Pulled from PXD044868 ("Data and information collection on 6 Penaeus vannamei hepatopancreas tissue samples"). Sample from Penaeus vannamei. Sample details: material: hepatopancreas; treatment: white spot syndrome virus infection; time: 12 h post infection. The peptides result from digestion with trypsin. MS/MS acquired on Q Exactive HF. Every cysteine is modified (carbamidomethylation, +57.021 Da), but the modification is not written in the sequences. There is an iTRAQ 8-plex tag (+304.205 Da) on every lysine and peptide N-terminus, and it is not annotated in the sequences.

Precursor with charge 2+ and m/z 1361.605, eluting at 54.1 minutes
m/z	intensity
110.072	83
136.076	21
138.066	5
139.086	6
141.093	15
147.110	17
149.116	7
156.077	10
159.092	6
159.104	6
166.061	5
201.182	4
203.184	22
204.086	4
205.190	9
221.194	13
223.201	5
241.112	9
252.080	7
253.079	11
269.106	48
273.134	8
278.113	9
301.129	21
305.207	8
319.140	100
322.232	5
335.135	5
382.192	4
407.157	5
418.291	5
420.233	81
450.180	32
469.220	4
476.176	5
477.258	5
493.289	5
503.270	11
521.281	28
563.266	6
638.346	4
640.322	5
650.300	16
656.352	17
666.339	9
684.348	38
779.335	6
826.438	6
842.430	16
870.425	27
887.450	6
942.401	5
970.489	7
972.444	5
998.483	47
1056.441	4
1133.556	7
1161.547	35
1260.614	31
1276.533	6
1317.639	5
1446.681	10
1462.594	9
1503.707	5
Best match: DTYWQYVGEGYNYESIMHY
Conf.: 0.99
Chemical formula: C119[13C]7H168N27[15N]O38S | Theoretical neutral mass: 2721.2000 Da | Matched intensity: 79% | Backbone bonds with an ion: 17 of 18 | Specificity: one end was not made by the enzyme | Order not fixed by the main ion series: H18-Y19
Interpreted peaks:
110.072  Imm-H
136.076  Imm-Y
159.092  Imm-W
241.112  internal-MH-CO
269.106  internal-MH
278.113  internal-YN
301.129  y2-H2O
319.140  y2
335.135  internal-GYN
382.192  internal-IMH
407.157  internal-NYE
420.233  b1
450.180  y3
469.220  internal-SIMH
493.289  a2
503.270  b2-H2O
521.281  b2
563.266  y4
650.300  y5
656.352  a3
666.339  b3-H2O
684.348  b3
779.335  y6
842.430  a4
870.425  b4
942.401  y7
970.489  a5
998.483  b5
1056.441  y8
1133.556  a6
1161.547  b6
1260.614  b7
1276.533  y10
1317.639  b8
1446.681  b9
1462.594  y12
1503.707  b10